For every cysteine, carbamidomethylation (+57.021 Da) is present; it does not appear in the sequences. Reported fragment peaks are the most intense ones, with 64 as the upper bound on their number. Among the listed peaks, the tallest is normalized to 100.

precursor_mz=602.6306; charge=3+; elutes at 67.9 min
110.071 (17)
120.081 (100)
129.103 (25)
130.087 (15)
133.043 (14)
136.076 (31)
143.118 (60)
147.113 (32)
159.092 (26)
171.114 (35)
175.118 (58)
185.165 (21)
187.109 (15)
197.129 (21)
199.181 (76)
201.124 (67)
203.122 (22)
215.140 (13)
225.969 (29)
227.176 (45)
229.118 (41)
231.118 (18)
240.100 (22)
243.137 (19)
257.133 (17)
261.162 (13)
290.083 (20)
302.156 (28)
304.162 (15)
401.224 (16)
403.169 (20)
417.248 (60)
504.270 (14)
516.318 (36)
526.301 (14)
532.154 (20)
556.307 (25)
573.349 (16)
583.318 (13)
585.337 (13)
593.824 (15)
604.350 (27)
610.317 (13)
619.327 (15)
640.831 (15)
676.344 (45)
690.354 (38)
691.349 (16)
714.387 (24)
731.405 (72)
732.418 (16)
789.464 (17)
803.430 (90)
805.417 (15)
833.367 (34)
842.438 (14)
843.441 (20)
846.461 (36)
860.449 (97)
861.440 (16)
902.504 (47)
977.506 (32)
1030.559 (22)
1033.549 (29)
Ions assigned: y1 = 175.118 | y2 = 304.162 | y3 = 417.248 | y4 = 516.318 | y6 = 731.405 | y7 = 860.449 | y9 = 1030.559 | b7 = 833.367 | y5-H2O = 585.337 | y6-NH3 = 714.387 | y7-H2O = 842.438 | b4-H2O = 532.154 | internal-CEL = 403.169 | immonium C(cam) = 133.043
First choice: EMCELLGIEQSVLER [99%]
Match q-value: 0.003; Neutral mass: 1804.870 Da

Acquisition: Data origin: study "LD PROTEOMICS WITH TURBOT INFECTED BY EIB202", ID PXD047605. Sample species: Scophthalmus maximus. The sample: material: liver lipid droplets; time: 48 hours post-injection; treatment: PBS injection (control). The enzyme used for digestion was trypsin. For these measurements the instrument was Q Exactive HF and fragmentation was done by HCD.